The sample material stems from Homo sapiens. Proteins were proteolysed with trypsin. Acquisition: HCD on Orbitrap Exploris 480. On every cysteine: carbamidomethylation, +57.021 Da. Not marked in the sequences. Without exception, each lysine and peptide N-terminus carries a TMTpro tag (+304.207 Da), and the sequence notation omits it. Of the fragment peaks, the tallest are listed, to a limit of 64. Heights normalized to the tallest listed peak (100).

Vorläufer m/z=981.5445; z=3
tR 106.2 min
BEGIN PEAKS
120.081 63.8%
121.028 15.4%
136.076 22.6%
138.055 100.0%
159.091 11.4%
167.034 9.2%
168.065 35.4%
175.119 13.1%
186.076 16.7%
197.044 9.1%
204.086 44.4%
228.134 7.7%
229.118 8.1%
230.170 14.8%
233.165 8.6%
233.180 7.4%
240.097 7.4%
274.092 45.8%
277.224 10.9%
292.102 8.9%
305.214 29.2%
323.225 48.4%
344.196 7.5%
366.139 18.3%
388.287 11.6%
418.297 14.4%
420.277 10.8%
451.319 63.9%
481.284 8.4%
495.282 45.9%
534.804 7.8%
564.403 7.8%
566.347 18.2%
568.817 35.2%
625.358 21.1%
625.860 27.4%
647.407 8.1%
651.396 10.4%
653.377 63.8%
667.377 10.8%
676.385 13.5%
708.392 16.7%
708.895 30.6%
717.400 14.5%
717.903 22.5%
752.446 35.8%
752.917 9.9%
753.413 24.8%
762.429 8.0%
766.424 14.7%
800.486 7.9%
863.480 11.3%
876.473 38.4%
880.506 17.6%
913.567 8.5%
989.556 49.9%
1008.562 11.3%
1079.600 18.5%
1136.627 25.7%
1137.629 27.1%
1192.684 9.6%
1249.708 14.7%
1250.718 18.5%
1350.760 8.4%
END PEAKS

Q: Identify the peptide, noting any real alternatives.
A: QITDNIFLTTAEVIAQQVSDK (confidence 0.95)

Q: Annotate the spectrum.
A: 451.319 y1, 653.377 y3, 120.081 imm(F), 989.556 b6, 876.473 b5, 752.446 y4, 305.214 cleaved tag, 1137.629 b7 iso1, 1136.627 b7, 1079.600 y7, 1250.718 b8 iso1, 566.347 y2, 880.506 y5, 1249.708 b8, 1008.562 y6, 863.480 y5-NH3, 1192.684 y8, 1350.760 b9, 647.407 b3, 762.429 b4

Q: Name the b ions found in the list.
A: b3, b4, b5, b6, b7, b8 and b9.